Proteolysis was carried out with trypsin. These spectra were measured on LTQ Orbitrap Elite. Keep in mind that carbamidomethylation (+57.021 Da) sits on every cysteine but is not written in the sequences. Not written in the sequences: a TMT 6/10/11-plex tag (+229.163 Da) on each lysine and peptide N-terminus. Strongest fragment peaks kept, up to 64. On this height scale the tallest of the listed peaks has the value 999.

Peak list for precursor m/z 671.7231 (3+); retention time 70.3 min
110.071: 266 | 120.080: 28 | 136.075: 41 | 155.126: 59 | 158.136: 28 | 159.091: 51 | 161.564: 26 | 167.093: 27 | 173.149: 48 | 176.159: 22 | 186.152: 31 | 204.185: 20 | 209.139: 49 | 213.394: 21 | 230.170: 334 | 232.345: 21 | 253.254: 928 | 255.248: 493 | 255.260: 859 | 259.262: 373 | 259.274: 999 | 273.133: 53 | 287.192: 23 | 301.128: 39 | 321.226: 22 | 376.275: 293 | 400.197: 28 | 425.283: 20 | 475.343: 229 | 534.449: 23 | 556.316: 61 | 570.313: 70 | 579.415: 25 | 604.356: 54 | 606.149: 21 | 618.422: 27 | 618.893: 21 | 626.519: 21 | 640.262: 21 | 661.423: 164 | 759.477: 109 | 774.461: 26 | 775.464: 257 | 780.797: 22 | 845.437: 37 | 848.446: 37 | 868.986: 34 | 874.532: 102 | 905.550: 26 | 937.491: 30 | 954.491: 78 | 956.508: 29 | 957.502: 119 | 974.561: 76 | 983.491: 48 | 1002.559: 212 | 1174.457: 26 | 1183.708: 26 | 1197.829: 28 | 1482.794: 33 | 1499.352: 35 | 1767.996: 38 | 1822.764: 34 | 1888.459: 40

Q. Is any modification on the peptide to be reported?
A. Modifications to report: none.

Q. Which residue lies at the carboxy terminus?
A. Lysine, written K.

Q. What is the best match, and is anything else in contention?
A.
- GKDENHVNWVK	confident

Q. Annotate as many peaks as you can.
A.
ion	m/z
y1 +K	376.275
y2 +V	475.343
y3 +W	661.423
y4 +N	775.464
y5 +V	874.532
b1 +G	287.192
b3 +KD	759.477
b5 +EN	1002.559
b6++ +H	570.313
a5	974.561
internal-VNW	400.197
imm. H	110.071
imm. W	159.091
cleaved tag	230.170